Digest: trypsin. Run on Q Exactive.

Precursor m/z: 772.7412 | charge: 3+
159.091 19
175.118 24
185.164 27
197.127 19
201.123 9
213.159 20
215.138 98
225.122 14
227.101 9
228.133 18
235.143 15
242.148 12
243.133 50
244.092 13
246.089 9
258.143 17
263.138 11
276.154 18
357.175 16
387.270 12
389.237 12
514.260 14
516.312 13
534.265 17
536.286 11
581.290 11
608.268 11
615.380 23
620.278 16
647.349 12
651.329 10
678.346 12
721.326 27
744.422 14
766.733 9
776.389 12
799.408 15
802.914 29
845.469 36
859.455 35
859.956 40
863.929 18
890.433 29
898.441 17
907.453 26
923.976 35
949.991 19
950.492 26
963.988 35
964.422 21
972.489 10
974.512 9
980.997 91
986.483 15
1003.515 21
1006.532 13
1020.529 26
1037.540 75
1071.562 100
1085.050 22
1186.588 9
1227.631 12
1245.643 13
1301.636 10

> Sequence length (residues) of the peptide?
19 residues in total.

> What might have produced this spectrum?
EIINELYRVDPETEVELVR (confident)

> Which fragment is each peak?
m/z 175.12: y1+
m/z 185.16: LV-CO internal
m/z 213.16: LV internal
m/z 215.14: a2+
m/z 225.12: b2-H2O+
m/z 227.10: PE internal
m/z 228.13: IN internal
m/z 243.13: b2+
m/z 244.09: NE internal
m/z 357.18: INE internal
m/z 387.27: y3+
m/z 516.31: y4+
m/z 534.27: YRVD internal
m/z 536.29: y9++
m/z 581.29: b5-H2O+
m/z 615.38: y5+
m/z 744.42: y6+
m/z 766.73: p-H2O+++
m/z 802.91: y13++
m/z 845.47: y7+
m/z 859.46: y14++
m/z 859.96: y14++ isotope
m/z 923.98: y15++
m/z 972.49: y16-NH3++
m/z 974.51: y8+
m/z 981.00: y16++
m/z 1037.54: y17++
m/z 1071.56: y9+
m/z 1186.59: y10+
m/z 1227.63: b10-H2O+
m/z 1245.64: b10+

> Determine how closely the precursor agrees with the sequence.
A theoretical m/z of 772.7409 puts the error at +0.4 ppm.

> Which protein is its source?
Envoplakin-like (LOC115575925, A0A671U1Y1), residues 1177 to 1195.